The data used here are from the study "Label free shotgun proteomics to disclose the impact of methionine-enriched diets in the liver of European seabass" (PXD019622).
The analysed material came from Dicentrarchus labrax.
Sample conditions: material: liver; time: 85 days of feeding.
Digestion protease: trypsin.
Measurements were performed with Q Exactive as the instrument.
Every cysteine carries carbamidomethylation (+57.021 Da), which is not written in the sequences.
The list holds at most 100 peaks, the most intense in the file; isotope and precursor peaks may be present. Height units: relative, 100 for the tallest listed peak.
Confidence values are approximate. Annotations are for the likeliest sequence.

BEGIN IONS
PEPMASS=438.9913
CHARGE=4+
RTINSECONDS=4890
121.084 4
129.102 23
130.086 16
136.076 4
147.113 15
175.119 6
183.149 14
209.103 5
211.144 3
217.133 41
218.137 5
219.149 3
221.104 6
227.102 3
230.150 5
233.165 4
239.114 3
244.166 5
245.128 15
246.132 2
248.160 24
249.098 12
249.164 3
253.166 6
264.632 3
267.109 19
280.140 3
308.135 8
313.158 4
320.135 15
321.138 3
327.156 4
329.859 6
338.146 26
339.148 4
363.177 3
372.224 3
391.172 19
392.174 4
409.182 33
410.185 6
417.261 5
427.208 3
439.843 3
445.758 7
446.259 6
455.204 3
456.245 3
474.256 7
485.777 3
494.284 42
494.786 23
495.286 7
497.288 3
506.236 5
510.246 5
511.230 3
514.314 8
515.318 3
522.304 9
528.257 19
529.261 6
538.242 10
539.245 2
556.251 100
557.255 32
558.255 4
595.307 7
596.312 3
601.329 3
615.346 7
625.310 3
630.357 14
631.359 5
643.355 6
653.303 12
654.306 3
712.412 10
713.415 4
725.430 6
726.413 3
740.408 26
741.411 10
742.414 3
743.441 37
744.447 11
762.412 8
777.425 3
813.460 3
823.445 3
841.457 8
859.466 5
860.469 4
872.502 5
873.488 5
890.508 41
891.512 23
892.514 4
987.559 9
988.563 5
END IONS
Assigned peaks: 147.113 y1+ +K, 248.160 y2+ +T, 474.256 y4+ +PE, 630.357 y5+ +R, 743.441 y6+ +I, 372.224 y6++, 890.508 y7+ +F, 445.758 y7++, 987.559 y8+ +P, 494.284 y8++, 329.859 y8+++, 267.109 b2+ +EH, 338.146 b3+ +A, 409.182 b4+ +A, 556.251 b5+ +F, 653.303 b6+ +P, 327.156 b6++, 129.102 y1-H2O+, 130.086 y1-NH3+, 230.150 y2-H2O+, 456.245 y4-H2O+, 725.430 y6-H2O+, 726.413 y6-NH3+, 872.502 y7-H2O+, 873.488 y7-NH3+, 249.098 b2-H2O+, 320.135 b3-H2O+, 391.172 b4-H2O+, 538.242 b5-H2O+, 239.114 a2+, 528.257 a5+, 625.310 a6+, 183.149 int(PL-CO), 209.103 int(HA), 211.144 int(PL), 217.133 int(FP-CO), 227.102 int(PE), 245.128 int(FP), 280.140 int(HAA), 417.261 int(FIR), 427.208 int(HAAF), 514.314 int(PFIR), 740.408 int(PFIRPE), 218.137 int(FP-CO) M+1, 246.132 int(FP) M+1, 249.164 y2+ M+1, 321.138 b3-H2O+ M+1, 339.148 b3+ M+1, 392.174 b4-H2O+ M+1, 410.185 b4+ M+1, 446.259 y7++ M+1, 494.786 y8++ M+1, 495.286 y8++ M+2, 515.318 int(PFIR) M+1, 529.261 a5+ M+1, 539.245 b5-H2O+ M+1, 557.255 b5+ M+1, 558.255 b5+ M+2, 631.359 y5+ M+1, 654.306 b6+ M+1, 741.411 int(PFIRPE) M+1, 742.414 int(PFIRPE) M+2, 744.447 y6+ M+1, 891.512 y7+ M+1, 892.514 y7+ M+2, 988.563 y8+ M+1
Sequence: EHAAFPLPFIRPETK
Estimated confidence: 0.99
Chemical formula: C83H125N21O21; Theoretical neutral mass: 1751.9359 Da; Precursor error: +0.1 ppm; Explained intensity: 84%; Bond coverage: 12 of 14; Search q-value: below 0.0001; Organism: Dicentrarchus labrax